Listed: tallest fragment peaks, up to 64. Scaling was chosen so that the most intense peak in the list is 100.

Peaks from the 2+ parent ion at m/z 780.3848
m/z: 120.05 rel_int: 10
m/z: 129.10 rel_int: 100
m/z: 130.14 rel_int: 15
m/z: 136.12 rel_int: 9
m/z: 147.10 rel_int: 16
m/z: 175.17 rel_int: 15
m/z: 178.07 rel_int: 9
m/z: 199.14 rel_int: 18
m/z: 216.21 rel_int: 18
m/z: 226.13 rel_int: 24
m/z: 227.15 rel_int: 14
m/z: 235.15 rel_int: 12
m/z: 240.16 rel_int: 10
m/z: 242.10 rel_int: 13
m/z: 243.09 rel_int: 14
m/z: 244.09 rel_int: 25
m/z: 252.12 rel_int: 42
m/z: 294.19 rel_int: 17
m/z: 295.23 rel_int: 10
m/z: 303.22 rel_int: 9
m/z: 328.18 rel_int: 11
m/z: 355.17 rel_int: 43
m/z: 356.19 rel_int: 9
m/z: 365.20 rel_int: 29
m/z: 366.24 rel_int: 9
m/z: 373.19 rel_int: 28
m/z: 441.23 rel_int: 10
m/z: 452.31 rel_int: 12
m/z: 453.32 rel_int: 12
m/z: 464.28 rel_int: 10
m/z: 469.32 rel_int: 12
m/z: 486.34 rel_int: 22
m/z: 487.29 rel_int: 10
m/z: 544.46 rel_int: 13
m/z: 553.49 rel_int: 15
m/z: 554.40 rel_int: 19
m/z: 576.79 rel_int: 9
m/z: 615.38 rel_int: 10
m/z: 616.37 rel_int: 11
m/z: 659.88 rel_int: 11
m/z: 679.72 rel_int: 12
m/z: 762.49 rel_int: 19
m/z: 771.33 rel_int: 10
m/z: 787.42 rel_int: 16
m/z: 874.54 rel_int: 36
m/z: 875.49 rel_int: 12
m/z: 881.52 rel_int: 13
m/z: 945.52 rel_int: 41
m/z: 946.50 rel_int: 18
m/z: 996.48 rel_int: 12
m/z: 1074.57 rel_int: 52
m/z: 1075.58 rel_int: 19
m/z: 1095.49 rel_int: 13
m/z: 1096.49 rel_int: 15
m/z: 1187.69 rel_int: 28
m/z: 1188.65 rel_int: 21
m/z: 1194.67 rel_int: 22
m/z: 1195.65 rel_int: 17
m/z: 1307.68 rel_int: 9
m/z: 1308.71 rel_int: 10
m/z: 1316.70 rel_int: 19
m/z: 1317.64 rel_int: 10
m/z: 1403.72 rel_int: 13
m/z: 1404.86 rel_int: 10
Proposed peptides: {"(cam)-VSELEASNEQLQR": "likely"}
Peak identities:
| m/z | ion |
|---|---|
| 129.10 | a1 |
| 175.17 | y1 |
| 216.21 | a2 |
| 226.13 | b2-H2O |
| 244.09 | b2 |
| 303.22 | y2 |
| 355.17 | b3-H2O |
| 356.19 | b3-H2O isotope |
| 373.19 | b3 |
| 486.34 | b4 |
| 544.46 | y4 |
| 615.38 | b5 |
| 771.33 | prec-H2O++ |
| 787.42 | y6 |
| 874.54 | y7 |
| 875.49 | y7 isotope |
| 945.52 | y8 |
| 946.50 | y8 isotope |
| 1074.57 | y9 |
| 1075.58 | y9 isotope |
| 1187.69 | y10 |
| 1188.65 | y10 isotope |
| 1316.70 | y11 |
| 1317.64 | y11 isotope |
| 1403.72 | y12 |
| 1404.86 | y12 isotope |

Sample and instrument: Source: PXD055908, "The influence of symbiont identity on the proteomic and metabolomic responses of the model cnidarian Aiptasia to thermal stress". The sample originates from Exaiptasia diaphana. The study asks how the identity of the dinoflagellate symbiont (native Breviolum minutum versus non-native Symbiodinium microadriaticum or Durusdinium trenchii) shapes the host proteome and metabolome response of the anemone Aiptasia to heat stress. Inoculated anemones were kept at control temperature or ramped to 32 °C, with 5 replicate jars per symbiont and temperature, and the host fraction was analysed. Sample conditions: material: host tissue fraction (symbionts removed). Enzyme: trypsin. The fragmentation method was HCD, and the measurements were made on Orbitrap Fusion Lumos. MS2 resolution: low (0.5 m/z tolerance).